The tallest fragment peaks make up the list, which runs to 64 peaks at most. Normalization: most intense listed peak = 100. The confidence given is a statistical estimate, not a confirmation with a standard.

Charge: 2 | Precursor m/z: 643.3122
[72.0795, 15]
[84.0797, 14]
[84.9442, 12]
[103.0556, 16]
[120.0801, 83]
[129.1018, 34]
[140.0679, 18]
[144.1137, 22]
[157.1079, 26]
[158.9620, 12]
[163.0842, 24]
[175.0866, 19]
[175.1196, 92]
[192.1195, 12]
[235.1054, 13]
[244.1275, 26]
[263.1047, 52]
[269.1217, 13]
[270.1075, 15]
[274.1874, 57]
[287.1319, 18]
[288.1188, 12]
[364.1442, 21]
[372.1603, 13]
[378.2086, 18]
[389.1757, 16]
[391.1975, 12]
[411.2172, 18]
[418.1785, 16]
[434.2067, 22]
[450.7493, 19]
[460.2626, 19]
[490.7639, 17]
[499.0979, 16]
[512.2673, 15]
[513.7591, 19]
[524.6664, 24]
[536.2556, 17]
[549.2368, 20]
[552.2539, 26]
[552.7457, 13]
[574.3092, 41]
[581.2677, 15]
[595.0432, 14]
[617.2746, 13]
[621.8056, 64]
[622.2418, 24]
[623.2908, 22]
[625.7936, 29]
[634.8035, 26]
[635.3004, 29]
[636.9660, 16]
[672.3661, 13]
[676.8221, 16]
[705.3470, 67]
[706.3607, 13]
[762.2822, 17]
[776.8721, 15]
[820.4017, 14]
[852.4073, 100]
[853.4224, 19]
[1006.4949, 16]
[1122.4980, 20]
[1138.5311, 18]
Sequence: FDK[Carbamyl]FMNWVR
Confidence: probable
Also possible: [Carbamyl]-FDKFMNWVR (unlikely)
Positional isomers that this scan does not fully resolve.
PTMs: carbamylation on K3
Formula: C60H84N16O14S
Share of listed intensity explained: 45%
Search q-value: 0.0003
Stretches of unproven order: none
Peak assignments (best match): y6 = 852.41, y1 = 175.12, F immonium = 120.08, y5 = 705.35, y2 = 274.19, b2 = 263.10, y4 = 574.31, p-NH3^2+ isotope = 635.30, y1-H2O = 157.11, p-NH3^2+ = 634.80, b3 = 434.21, y3 = 460.26, y8 = 1138.53, y7-NH3 = 1006.49, y7^2+ = 512.27, b4 = 581.27, V immonium = 72.08, a2 = 235.11

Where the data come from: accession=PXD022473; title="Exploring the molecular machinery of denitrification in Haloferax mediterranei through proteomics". The sample was obtained from Haloferax mediterranei ATCC 33500. Recorded for this sample: strain: R-4 (ATCC 33500); material: membrane fraction (detergent micelles); genotype: wild type; treatment: anaerobic with 50 mM nitrate (denitrifying); time: 6 days anaerobic incubation; medium: 20% salt water with 0.5% yeast extract; extract: Triton X-100 solubilised membrane proteins; method: reversed-phase peptide LC, positive ESI QTOF, Auto MS/MS. Digestion: trypsin. Fragmentation = CID.